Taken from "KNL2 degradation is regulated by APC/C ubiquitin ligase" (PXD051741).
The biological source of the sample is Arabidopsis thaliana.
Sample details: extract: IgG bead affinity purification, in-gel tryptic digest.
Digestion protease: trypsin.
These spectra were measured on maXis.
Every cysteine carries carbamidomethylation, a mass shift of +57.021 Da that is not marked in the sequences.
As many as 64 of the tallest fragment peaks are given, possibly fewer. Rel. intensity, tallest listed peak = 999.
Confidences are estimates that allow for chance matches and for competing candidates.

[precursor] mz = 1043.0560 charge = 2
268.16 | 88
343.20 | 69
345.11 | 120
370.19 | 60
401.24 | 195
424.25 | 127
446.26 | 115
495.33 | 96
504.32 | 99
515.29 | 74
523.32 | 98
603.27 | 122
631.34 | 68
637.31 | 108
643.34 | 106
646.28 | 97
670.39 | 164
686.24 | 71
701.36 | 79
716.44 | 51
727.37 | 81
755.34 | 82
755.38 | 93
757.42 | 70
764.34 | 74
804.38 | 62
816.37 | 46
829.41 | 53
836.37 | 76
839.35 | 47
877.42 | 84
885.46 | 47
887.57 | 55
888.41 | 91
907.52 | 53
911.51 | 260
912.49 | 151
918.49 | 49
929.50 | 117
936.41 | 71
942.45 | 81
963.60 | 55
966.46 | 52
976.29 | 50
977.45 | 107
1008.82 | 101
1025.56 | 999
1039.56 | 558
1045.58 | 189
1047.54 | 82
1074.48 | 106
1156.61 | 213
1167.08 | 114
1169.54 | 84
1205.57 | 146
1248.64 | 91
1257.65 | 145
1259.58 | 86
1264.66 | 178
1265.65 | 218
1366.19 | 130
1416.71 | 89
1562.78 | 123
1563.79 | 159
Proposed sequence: (+26.02)-IQVGVFSATMPPEALEITR
Reliability: 0.40
Alternative assignments: other, 0.60
Matched peaks:
268.16 | 88 <b2>
343.20 | 69 <unknown>
345.11 | 120 <unknown>
370.19 | 60 <unknown>
401.24 | 195 <unknown>
424.25 | 127 <b4>
446.26 | 115 <unknown>
495.33 | 96 <unknown>
504.32 | 99 <unknown>
515.29 | 74 <unknown>
523.32 | 98 <b5>
603.27 | 122 <unknown>
631.34 | 68 <unknown>
637.31 | 108 <int PPEALE>
643.34 | 106 <unknown>
646.28 | 97 <unknown>
670.39 | 164 <b6>
686.24 | 71 <unknown>
701.36 | 79 <unknown>
716.44 | 51 <unknown>
727.37 | 81 <unknown>
755.34 | 82 <unknown>
755.38 | 93 <unknown>
757.42 | 70 <b7>
764.34 | 74 <unknown>
804.38 | 62 <unknown>
816.37 | 46 <unknown>
829.41 | 53 <unknown>
836.37 | 76 <unknown>
839.35 | 47 <unknown>
877.42 | 84 <unknown>
885.46 | 47 <unknown>
887.57 | 55 <unknown>
888.41 | 91 <unknown>
907.52 | 53 <unknown>
911.51 | 260 <b9-H2O>
912.49 | 151 <b9-NH3>
918.49 | 49 <unknown>
929.50 | 117 <b9>
936.41 | 71 <unknown>
942.45 | 81 <unknown>
963.60 | 55 <unknown>
966.46 | 52 <unknown>
976.29 | 50 <unknown>
977.45 | 107 <unknown>
1008.82 | 101 <unknown>
1025.56 | 999 <y9>
1039.56 | 558 <unknown>
1045.58 | 189 <unknown>
1047.54 | 82 <unknown>
1074.48 | 106 <unknown>
1156.61 | 213 <y10>
1167.08 | 114 <unknown>
1169.54 | 84 <unknown>
1205.57 | 146 <unknown>
1248.64 | 91 <unknown>
1257.65 | 145 <y11>
1259.58 | 86 <unknown>
1264.66 | 178 <unknown>
1265.65 | 218 <unknown>
1366.19 | 130 <unknown>
1416.71 | 89 <unknown>
1562.78 | 123 <y14>
1563.79 | 159 <y14 M+1>